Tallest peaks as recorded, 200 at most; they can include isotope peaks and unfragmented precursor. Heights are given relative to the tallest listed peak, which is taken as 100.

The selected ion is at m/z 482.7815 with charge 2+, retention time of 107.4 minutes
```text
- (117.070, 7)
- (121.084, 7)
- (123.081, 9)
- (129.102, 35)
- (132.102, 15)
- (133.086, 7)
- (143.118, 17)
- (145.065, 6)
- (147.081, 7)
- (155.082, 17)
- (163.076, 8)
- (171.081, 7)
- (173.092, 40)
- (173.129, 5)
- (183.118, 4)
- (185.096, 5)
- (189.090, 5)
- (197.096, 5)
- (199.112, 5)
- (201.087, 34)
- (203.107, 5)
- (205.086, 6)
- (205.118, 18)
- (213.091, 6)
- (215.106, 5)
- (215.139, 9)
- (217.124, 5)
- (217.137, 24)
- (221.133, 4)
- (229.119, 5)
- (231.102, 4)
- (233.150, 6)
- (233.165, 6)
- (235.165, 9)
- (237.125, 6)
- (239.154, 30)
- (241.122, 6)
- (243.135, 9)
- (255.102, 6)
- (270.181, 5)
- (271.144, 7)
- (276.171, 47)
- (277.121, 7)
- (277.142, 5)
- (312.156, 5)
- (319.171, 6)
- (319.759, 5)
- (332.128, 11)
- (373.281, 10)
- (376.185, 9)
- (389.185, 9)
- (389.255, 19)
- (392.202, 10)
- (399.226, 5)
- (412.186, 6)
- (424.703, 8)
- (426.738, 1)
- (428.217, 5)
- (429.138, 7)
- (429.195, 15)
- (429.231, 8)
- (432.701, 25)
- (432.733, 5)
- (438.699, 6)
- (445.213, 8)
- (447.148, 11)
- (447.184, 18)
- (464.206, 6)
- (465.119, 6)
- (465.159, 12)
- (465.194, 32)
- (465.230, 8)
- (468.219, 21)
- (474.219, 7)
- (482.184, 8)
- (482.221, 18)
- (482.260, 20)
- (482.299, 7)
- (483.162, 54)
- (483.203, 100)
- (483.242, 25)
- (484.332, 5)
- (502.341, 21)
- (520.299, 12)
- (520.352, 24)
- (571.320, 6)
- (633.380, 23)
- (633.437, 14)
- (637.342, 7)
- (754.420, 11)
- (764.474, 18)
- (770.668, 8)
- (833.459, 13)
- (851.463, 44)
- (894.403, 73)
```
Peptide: AEMIFKII
Estimated confidence: secure
Lower-ranked matches: none
Molecular formula: C46H77N9O11S | Error: +2.2 ppm | Explained intensity: 16% | Bond coverage: 5 of 7 | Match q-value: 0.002 | Source protein: Sodium channel protein type 7 subunit alpha (SCN7A, Q01118) | Location: 550-557 | Organism: Homo sapiens | Measured neutral mass: 963.548 Da | Order not shown by the fragments: A1-E2, K6-I7
Explained peaks: y1 at 132.102, y3 at 373.281, y4 at 520.352, y5 at 633.437, y6 at 764.474, b2 at 201.087, b3 at 332.128, b4 at 445.213, b7 at 833.459, y4-H2O at 502.341, a2 at 173.092

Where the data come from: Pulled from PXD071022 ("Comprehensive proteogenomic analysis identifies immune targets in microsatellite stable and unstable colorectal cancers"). The origin of the sample is Homo sapiens. Conditions of this sample: material: primary tumor tissue (large intestine); clinical group: mucinous adenocarcinoma; extract: HLA class I peptides (W6/32 immunoprecipitation). Enzyme: none (no digestion step). These spectra were measured on Orbitrap Ascend.